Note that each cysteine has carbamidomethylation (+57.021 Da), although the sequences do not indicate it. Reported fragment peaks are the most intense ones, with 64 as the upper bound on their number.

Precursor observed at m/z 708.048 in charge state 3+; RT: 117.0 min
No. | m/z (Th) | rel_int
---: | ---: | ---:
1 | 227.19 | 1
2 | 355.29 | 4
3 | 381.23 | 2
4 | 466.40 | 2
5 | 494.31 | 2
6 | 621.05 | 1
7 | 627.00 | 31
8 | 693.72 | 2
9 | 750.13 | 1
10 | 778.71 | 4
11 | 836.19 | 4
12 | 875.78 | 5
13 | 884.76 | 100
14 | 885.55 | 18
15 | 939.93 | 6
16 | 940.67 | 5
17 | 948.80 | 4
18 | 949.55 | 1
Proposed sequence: IIQPN(+0.98)GLPLEDSHVSFNIK, probability 50% / IIQPNGLPLEDSHVSFN(+0.98)IK, probability 15%
Same sequence; the site is what is uncertain.
Peak labels (best match): 466.40 -> y8 2+, 778.71 -> y14 2+, 836.19 -> y15 2+, 884.76 -> y16 2+, 948.80 -> y17 2+, 227.19 -> b2, 355.29 -> b3, 627.00 -> y17-H2O 3+ or y17-NH3 3+

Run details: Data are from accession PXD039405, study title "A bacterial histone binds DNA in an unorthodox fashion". Sample conditions: organism: Bdellovibrio bacteriovorus; material: cells; extract: sucrose gradient top fraction (soluble cytosolic proteins); method: LTQ Orbitrap Velos, CID, 120 min stepped gradient. The enzyme used for digestion was trypsin. The experiment used CID for fragmentation. Expect fragment mass errors of up to 0.5 m/z.